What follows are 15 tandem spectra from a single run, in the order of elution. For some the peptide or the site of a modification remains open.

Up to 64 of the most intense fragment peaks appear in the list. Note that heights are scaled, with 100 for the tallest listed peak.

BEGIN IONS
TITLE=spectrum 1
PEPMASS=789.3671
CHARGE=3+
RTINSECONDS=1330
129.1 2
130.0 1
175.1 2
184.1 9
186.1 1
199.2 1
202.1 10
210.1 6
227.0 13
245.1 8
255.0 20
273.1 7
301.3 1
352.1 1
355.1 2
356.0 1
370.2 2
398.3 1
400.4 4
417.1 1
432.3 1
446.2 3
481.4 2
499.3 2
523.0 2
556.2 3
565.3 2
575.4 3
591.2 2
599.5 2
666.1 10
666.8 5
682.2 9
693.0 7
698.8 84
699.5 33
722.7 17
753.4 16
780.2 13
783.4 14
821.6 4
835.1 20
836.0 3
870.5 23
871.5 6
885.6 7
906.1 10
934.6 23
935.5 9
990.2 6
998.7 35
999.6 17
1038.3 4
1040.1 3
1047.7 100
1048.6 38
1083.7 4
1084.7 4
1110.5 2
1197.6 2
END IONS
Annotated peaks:
175.1  y1 +R
446.2  y4 +SPS
400.4  y7^2 +PKQ
682.2  y12^2
753.4  y14^2 +AA
835.1  y15^2 +Y
870.5  y16^2 +A
906.1  y17^2 +A
934.6  y18^2 +G
722.7  y21^3 +APE
202.1  b3 +GGS
273.1  b4 +A
370.2  b5 +P
499.3  b6 +E
821.6  y16-H3PO4^2
885.6  y18-H3PO4^2
184.1  b3-H2O
255.0  b4-H2O
698.8  y20^3 or b23-H3PO4^3
998.7  y20-H3PO4^2 or y19^2
1047.7  y20^2 or b23-H3PO4^2
783.4  precursor-H2O^3
Likeliest peptide: GGSAPEGAAYAAPRGSS(+79.97)PKQSPSR [likely]; else GGSAPEGAAYAAPRGS(+79.97)SPKQSPSR [long shot]; else GGSAPEGAAYAAPRGSSPKQS(+79.97)PSR [long shot]

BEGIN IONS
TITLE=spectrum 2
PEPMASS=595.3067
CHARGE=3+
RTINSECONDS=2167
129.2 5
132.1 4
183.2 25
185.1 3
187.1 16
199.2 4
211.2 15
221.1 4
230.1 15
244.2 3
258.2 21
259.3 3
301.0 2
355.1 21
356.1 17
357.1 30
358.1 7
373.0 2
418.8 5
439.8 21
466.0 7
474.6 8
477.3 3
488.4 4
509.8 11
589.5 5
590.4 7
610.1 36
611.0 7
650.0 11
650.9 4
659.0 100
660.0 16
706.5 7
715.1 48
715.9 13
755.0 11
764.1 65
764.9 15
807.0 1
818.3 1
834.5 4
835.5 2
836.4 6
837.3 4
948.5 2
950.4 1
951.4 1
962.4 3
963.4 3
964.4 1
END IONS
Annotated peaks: nothing assigned
Likeliest peptide: no reliable match

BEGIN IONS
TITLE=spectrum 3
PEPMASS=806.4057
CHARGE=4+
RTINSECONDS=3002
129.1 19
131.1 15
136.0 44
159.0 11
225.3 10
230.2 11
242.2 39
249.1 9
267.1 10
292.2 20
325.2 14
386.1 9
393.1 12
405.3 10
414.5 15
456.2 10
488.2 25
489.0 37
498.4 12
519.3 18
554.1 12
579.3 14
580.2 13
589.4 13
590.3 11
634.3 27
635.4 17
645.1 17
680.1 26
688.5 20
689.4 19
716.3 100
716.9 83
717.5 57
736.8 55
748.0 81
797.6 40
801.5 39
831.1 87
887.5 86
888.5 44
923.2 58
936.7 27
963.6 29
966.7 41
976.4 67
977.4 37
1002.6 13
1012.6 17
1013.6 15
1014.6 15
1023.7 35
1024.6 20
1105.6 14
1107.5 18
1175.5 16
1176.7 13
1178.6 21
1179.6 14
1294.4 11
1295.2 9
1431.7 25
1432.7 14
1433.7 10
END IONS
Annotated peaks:
519.3  y4
976.4  y9
489.0  y9^2
1107.5  y10 +M
1178.6  y11 +A
1431.7  y14 +PGV
716.3  y14^2
831.1  y16^2 +TQ
887.5  y17^2 +L
923.2  y18^2 +A
966.7  y19^2 +S
1023.7  y20^2 +N
242.2  b2 +LQ
405.3  b3 +Y
267.1  b4^2 +K
1012.6  b9
1175.5  b10 +Y
129.1  y1-H2O
1014.6  y20-H2O^2
963.6  b18-H2O^2
634.3  y5 or b5
1294.4  b25^2 or y25^2
801.5  precursor-H2O^4
136.0  imm Y
977.4  y9 isotope
1176.7  b10 isotope
1179.6  y11 isotope
1432.7  y14 isotope
Likeliest peptide: LQYKTPPPSYNSALTQPGVAMPTSGDSERK at M+2 [very likely]

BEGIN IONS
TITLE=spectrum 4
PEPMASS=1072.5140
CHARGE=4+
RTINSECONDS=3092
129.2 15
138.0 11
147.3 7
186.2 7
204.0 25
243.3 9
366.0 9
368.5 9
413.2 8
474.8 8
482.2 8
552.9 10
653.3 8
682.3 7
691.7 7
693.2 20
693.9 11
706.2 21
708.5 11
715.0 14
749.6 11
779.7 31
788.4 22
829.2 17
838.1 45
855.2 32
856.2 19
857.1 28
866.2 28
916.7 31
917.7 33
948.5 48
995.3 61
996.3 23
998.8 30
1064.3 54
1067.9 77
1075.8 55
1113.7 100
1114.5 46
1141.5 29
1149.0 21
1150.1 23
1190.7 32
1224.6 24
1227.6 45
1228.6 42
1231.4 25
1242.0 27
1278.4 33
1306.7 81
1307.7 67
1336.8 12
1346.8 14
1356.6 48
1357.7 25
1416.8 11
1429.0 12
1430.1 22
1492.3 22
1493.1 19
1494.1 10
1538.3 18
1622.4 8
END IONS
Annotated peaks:
147.3  y1 +K
482.2  y8^2
1141.5  y20^2
1227.6  y22^2 +GD
1278.4  y23^2 +T
1306.7  y24^2 +G
1356.6  y25^2 +V
1430.1  y26^2 +F
1113.7  y31^3
948.5  b8
474.8  b8^2
715.0  b13^2
788.4  b14^2 +F
838.1  b15^2 +V
129.2  y1-H2O
1067.9  precursor-H2O^4
Likeliest peptide: KHQVVQDLPPANTFVGTGDTTSTGSEQYSDYSYRTNPPK at M+1 [very likely]

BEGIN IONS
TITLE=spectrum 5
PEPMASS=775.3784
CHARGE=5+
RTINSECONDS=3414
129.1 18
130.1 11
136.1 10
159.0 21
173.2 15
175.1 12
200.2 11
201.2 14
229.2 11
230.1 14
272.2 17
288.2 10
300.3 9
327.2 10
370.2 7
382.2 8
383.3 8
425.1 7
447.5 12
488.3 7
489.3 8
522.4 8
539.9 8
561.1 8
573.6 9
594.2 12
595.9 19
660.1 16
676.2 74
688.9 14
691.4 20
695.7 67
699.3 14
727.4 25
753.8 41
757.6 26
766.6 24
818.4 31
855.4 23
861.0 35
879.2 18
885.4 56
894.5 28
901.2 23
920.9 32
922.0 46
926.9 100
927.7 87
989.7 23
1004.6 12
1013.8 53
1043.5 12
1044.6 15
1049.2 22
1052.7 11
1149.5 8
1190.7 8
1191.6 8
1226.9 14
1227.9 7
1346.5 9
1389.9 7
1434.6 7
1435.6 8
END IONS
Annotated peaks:
175.1  y1 +R
489.3  y5
688.9  y13^2
757.6  y14^2 +H
1226.9  y23^2
818.4  y23^3
861.0  y24^3 +Q
1389.9  y26^2 +PT
926.9  y26^3
230.1  b2 +ND
327.2  b3 +P
676.2  b6 +MMS
1190.7  b11
595.9  b11^2
920.9  b25^3
727.4  y8-H2O
561.1  a5
894.5  b8 or y25^3
Likeliest peptide: NDPMMSFAAQPTQGSLVNQNLLHHQHQTQGALGGSR at M+2 [likely]; else NDPMMSFAAQPTQGSLVNQN(+0.98)LLHHQHQTQGALGGSR at M+1 [long shot]

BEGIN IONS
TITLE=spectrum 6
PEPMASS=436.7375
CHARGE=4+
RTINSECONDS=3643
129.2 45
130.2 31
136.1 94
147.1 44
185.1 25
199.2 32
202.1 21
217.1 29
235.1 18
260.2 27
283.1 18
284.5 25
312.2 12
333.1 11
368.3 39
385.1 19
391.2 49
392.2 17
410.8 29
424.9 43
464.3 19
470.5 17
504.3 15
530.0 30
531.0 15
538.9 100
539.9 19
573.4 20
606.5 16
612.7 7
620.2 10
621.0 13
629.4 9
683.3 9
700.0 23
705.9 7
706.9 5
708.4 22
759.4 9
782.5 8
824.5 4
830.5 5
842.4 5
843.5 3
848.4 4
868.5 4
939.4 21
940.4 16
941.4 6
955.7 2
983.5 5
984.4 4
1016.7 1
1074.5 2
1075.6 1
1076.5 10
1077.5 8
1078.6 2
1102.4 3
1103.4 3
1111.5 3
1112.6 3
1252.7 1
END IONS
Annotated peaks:
147.1  y1 +K
260.2  y2 +L
391.2  y3 +M
504.3  y4 +L
782.5  y6 +DY
235.1  b2 +HP
368.3  b6^2
848.4  b7 +L
424.9  b7^2
1076.5  b9 +ID
538.9  b9^2
620.2  b10^2 +Y
129.2  y1-H2O
217.1  b2-H2O
830.5  b7-H2O
136.1  imm Y
392.2  y3 isotope
1077.5  b9 isotope
Likeliest peptide: HPSREQLIDYLMLK at M+1 [near certain]

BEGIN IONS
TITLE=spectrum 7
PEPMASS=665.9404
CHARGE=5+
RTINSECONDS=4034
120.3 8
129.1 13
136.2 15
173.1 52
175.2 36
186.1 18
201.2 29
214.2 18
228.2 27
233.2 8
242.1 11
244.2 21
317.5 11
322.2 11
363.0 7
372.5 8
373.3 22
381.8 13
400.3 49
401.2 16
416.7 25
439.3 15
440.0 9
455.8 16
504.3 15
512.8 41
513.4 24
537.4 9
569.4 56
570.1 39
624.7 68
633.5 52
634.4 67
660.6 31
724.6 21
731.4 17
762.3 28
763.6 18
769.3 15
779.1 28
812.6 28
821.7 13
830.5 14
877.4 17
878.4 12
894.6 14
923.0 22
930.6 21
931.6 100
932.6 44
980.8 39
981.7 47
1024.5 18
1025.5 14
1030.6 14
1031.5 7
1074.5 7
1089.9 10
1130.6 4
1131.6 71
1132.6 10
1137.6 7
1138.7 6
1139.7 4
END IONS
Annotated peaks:
175.2  y1 +R
400.3  y3 +PQ
537.4  y4 +H
634.4  y5 +P
762.3  y6 +Q
877.4  y7 +D
1024.5  y8 +F
512.8  y8^2
1137.6  y9 +L
569.4  y9^2
633.5  y10^2 +Q
624.7  y16^3
214.2  b2 +NV
821.7  b15^2
931.6  b17^2 +YG
980.8  b18^2 +V
1030.6  b19^2 +V
812.6  b15-H2O^2
186.1  a2
1074.5  a10
120.3  imm F
136.2  imm Y
401.2  y3 isotope
1025.5  y8 isotope
1138.7  y9 isotope
Likeliest peptide: NVCLHLVDAHTHLTSYGVVQLFDQPHPQR at M+1 [near certain]

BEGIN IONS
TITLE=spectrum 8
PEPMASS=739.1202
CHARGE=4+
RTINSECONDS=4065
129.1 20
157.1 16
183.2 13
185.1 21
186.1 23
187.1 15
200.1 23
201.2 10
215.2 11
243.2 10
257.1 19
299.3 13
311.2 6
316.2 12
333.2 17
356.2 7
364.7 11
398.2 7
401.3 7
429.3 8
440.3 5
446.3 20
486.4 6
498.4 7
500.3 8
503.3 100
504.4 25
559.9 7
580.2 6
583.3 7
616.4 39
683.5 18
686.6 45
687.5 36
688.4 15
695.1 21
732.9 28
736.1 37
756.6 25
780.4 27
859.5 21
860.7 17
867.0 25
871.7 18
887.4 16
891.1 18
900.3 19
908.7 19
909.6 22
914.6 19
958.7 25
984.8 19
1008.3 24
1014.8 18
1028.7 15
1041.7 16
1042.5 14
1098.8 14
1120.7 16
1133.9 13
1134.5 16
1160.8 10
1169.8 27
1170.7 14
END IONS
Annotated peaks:
333.2  y3 +TGR
446.3  y4 +I
503.3  y5 +G
616.4  y6 +L
687.5  y7 +A
871.7  y9 +LA
186.1  b2 +AN
257.1  b3 +A
356.2  b4 +V
984.8  b18^2
1098.8  b20^2 +DL
1169.8  b22^2 +AA
316.2  y3-NH3
429.3  y4-NH3
486.4  y5-NH3
1120.7  b22-H3PO4^2
1160.8  b22-H2O^2
756.6  y15^2 or b21^3
1134.5  y21^2 or b21^2
504.4  y5 isotope
688.4  y7 isotope
Likeliest peptide: ANAVDQSHLHDS(+79.97)SQKGVIDLAALGITGR [long shot]; else ANAVDQSHLHDSS(+79.97)QKGVIDLAALGITGR [long shot]; else ANAVDQS(+79.97)HLHDSSQKGVIDLAALGITGR [long shot]

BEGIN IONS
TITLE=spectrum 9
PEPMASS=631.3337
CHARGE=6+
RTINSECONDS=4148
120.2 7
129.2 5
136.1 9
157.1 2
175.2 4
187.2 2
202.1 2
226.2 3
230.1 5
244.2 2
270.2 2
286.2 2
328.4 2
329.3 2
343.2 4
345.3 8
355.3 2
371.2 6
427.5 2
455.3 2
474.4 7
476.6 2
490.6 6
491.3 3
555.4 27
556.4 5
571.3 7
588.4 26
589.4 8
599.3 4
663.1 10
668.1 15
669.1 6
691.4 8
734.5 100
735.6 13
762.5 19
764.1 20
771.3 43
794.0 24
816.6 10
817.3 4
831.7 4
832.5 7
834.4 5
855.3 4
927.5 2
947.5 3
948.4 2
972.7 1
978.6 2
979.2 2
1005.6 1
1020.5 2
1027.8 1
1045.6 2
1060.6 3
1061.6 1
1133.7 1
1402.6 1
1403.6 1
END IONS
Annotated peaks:
175.2  y1 +R
345.3  y3 +GL
474.4  y4 +E
588.4  y5 +N
1020.5  y9
1133.7  y10 +I
762.5  y21^3
816.6  y22^3 +Y
371.2  b3 +RVD
455.3  b8^2
555.4  b10^2 +AE
668.1  b12^2 +PQ
794.0  b21^3
157.1  y1-H2O
270.2  y2-H2O
571.3  y5-NH3
129.2  a1
343.2  a3
120.2  imm F
136.1  imm Y
589.4  y5 isotope
Likeliest peptide: RVDERPVGAEPQYPVRPVVPHPGDIGDFINEGLR at M+2 [very likely]

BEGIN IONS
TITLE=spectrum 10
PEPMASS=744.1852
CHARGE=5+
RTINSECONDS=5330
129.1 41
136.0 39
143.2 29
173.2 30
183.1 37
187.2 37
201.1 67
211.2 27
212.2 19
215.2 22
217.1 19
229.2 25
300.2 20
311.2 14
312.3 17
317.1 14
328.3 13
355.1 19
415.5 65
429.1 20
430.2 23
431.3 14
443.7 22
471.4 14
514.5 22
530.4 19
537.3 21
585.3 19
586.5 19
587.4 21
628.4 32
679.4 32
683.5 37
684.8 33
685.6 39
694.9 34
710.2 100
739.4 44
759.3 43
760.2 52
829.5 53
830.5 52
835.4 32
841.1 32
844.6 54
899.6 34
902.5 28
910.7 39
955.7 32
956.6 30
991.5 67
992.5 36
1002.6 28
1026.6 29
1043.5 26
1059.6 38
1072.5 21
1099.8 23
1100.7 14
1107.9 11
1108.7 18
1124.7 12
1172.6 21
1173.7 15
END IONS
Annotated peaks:
991.5  y8
844.6  y15^2
1002.6  y18^2 +SND
1107.9  y20^2 +PN
739.4  y20^3
201.1  b2 +IS
430.2  b5 +GGD
628.4  b7 +PT
530.4  b11^2
1172.6  b12 +I
1043.5  b21^2
183.1  b2-H2O
173.2  a2
1059.6  b11 or y19^2
992.5  y8 isotope
1173.7  b12 isotope
Likeliest peptide: ISGGDPTGRFAILTDPNSNDGLVTVVKPIDFETNR at M+1 [very likely]

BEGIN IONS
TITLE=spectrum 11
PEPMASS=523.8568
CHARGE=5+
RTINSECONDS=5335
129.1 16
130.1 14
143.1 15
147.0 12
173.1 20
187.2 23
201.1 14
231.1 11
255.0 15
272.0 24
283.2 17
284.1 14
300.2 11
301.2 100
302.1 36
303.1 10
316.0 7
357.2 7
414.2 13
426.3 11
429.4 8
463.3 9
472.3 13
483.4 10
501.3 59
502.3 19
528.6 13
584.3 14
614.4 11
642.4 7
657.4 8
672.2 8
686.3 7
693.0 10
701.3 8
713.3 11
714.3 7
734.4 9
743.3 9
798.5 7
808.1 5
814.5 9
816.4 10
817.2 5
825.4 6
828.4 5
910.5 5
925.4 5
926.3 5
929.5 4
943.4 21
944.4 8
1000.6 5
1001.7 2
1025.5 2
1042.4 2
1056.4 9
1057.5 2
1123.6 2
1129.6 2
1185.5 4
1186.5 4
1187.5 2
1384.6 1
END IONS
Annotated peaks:
147.0  y1 +K
301.2  y3 +PG
414.2  y4 +L
501.3  y5 +S
614.4  y6 +I
701.3  y7 +S
816.4  y8 +D
929.5  y9 +L
1000.6  y10 +A
1129.6  y11 +E
272.0  b2 +DR
426.3  b4 +PG
584.3  b6 +TG
713.3  b7 +E
357.2  b7^2
828.4  b8 +D
943.4  b9 +D
472.3  b9^2
1056.4  b10 +L
528.6  b10^2
1185.5  b11 +E
657.4  b12^2 +Q
1384.6  b13 +A
693.0  b13^2
743.3  b14^2 +T
808.1  b15^2 +E
129.1  y1-H2O
187.2  y2-NH3
283.2  y3-H2O
483.4  y5-H2O
642.4  y13-H2O^2
255.0  b2-NH3
925.4  b9-H2O
926.3  b9-NH3
734.4  b14-H2O^2
502.3  y5 isotope
817.2  y8 isotope
944.4  b9 isotope
1001.7  y10 isotope
1186.5  b11 isotope
Likeliest peptide: DRPGTGEDDLEQATEALDSISLPGK at M+1 [near certain]

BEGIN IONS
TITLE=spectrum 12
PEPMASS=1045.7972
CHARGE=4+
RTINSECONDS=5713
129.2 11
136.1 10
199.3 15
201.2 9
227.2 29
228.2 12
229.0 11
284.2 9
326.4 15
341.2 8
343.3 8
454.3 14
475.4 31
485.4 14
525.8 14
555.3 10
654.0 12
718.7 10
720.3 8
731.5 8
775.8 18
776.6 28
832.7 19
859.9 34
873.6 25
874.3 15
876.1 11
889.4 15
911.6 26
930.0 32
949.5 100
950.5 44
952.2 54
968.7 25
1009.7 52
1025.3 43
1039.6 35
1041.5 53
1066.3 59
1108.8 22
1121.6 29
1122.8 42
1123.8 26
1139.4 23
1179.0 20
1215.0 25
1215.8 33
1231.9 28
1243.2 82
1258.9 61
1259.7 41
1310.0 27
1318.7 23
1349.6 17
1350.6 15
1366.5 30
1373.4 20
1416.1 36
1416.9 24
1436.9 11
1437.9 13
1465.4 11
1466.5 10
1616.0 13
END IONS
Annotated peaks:
949.5  y8
525.8  y9^2 +T
1349.6  y12 +VEA
952.2  y18^2
1009.7  y19^2 +N(+0.98)
1066.3  y20^2 +I
1122.8  y21^2 +L
1258.9  y24^2 +SGQ
1318.7  y37^3
227.2  b2 +LL
326.4  b3 +V
454.3  b4 +Q
654.0  b12^2
718.7  b13^2 +E
832.7  b15^2 +DI
876.1  b16^2 +S
968.7  b18^2 +GQ
1025.3  b19^2 +L
1139.4  b21^2 +IN(+0.98)
1231.9  b24^2 +GAG
1310.0  b25^2 +R
873.6  b25^3
1366.5  b26^2 +L
1416.1  b27^2 +V
1465.4  b28^2 +V
731.5  y6-H2O
199.3  a2
475.4  b8^2 or y8^2
1121.6  y10 or b10
1616.0  y31^2 or b31^2
950.5  y8 isotope
1350.6  y12 isotope
Likeliest peptide: LLVQPIREATGQEDISGQLIN(+0.98)GAGRLVVEATPCETGWTR at M+1 [very likely]

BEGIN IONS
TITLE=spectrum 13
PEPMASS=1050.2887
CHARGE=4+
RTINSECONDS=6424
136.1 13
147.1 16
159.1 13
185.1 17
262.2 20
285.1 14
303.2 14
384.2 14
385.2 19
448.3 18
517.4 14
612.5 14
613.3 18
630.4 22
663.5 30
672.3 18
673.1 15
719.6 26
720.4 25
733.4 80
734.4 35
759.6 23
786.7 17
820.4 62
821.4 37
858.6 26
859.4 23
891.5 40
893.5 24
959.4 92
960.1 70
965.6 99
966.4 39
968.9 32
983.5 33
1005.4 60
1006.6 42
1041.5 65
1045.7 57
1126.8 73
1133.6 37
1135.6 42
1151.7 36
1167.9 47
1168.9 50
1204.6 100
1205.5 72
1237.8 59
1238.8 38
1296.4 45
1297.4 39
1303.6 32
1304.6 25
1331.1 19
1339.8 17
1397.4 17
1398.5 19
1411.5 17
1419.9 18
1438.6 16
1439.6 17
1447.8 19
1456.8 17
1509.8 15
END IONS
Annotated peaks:
147.1  y1 +K
262.2  y2 +D
448.3  y3 +W
733.4  y6 +PTS
820.4  y7 +S
891.5  y8 +A
1005.4  y9 +N
1133.6  y10 +Q
1204.6  y11 +A
1303.6  y12 +V
185.1  b2 +SP
630.4  b6
1456.8  b14
1167.9  b22^2
1296.4  b25^2 +GTV
1339.8  b26^2 +S
385.2  b4-H2O
613.3  b6-NH3
1237.8  b24-H2O^2
517.4  b5 or y4-H2O
159.1  imm W
734.4  y6 isotope
821.4  y7 isotope
1205.5  y11 isotope
1304.6  y12 isotope
Likeliest peptide: SPSMNISEPISVTLPPRVSEVIGTVSNTVAQNASPTSWDK at M+2 [very likely]

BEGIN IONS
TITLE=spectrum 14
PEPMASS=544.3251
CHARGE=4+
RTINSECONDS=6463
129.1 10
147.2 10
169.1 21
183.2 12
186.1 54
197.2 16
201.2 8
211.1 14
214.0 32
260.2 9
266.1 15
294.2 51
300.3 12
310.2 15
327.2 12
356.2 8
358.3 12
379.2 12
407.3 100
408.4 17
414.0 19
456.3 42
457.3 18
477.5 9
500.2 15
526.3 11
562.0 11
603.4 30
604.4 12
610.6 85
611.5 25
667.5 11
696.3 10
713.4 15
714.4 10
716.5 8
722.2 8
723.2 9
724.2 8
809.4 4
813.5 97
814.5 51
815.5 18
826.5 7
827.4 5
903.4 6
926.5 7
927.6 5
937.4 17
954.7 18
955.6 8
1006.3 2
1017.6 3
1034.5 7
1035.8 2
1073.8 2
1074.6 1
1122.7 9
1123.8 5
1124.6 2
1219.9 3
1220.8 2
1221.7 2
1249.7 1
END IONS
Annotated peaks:
147.2  y1 +K
260.2  y2 +I
456.3  y4 +PV
603.4  y5 +F
716.5  y6 +L
813.5  y7 +P
407.3  y7^2
926.5  y8 +I
1122.7  y10 +PV
562.0  y10^2
1219.9  y11 +P
610.6  y11^2
214.0  b2 +NV
327.2  b3 +L
414.0  b4 +S
300.3  b6^2 +GQ
713.4  b7 +N
826.5  b8 +L
954.7  b9 +Q
526.3  b10^2 +P
129.1  y1-H2O
197.2  b2-NH3
310.2  b3-NH3
696.3  b7-NH3
809.4  b8-NH3
937.4  b9-NH3
1034.5  b10-NH3
186.1  a2
457.3  y4 isotope
604.4  y5 isotope
814.5  y7 isotope
827.4  b8 isotope
927.6  y8 isotope
955.6  b9 isotope
1123.8  y10 isotope
1220.8  y11 isotope
Likeliest peptide: NVLSGQNLQPPVIPLFPVIK at M+1 [near certain]

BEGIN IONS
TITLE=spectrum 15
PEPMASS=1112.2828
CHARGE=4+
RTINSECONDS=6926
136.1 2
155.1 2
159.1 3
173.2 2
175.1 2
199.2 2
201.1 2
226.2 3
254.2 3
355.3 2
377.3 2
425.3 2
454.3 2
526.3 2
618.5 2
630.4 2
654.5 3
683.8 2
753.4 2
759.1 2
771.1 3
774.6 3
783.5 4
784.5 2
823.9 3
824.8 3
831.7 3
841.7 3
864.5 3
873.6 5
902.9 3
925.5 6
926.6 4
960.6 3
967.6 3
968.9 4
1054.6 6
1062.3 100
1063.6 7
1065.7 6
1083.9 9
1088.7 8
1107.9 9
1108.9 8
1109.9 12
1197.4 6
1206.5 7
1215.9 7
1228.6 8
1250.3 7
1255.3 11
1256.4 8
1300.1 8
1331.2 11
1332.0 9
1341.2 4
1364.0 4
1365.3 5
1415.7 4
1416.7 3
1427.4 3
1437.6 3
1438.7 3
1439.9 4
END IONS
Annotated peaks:
175.1  y1 +R
425.3  y3 +HI
526.3  y4 +T
654.5  y5 +Q
753.4  y6 +V
377.3  y6^2
925.5  y8 +GD
1088.7  y9 +Y
618.5  y10^2 +F
1437.6  y12 +AM
1250.3  y20^2
1331.2  y33^3
201.1  b2 +LS
355.3  b4 +PG
454.3  b5 +V
1109.9  b20^2
1439.9  b25^2
173.2  a2
136.1  imm Y
159.1  imm W
926.6  y8 isotope
1438.7  y12 isotope
Likeliest peptide: LSPGVTQFAYSCVQEHVVWSTPQFWEAMFYGDVQTHIR at M+2 [very likely]

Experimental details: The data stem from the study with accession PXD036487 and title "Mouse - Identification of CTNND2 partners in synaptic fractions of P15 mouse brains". The biological source of the sample is Mus musculus. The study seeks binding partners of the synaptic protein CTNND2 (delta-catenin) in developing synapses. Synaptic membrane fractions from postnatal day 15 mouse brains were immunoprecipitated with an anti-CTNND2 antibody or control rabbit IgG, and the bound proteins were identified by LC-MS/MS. Enzyme: trypsin. Precursors were fragmented using HCD; instrument: Orbitrap Fusion. Expect fragment mass errors of up to 0.5 m/z.